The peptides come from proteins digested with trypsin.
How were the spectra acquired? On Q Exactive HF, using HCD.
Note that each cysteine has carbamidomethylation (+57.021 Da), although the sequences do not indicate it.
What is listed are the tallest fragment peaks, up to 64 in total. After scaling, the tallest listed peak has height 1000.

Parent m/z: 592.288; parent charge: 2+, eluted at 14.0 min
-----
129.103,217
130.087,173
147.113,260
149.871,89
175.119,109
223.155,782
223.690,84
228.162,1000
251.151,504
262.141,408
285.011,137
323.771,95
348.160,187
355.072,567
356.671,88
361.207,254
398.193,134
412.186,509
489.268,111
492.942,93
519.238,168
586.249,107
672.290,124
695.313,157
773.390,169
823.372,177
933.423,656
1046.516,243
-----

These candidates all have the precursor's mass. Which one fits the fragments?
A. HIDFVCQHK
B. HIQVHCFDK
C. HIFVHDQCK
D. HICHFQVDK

Answer: D
A count of matched b and y ions gives 5 for A, 6 for B, 5 for C and 13 for D.

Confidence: 0.99
Ion assignments: 223.155: a2 | 933.423: y7 | 412.186: b6^2+ | 251.151: b2 | 262.141: y2 | 147.113: y1 | 361.207: y3 | 1046.516: y8 | 129.103: y1-H2O | 348.160: b5^2+ | 823.372: b6 | 130.087: y1-NH3 | 773.390: y6 | 519.238: b8^2+ | 695.313: b5 | 489.268: y4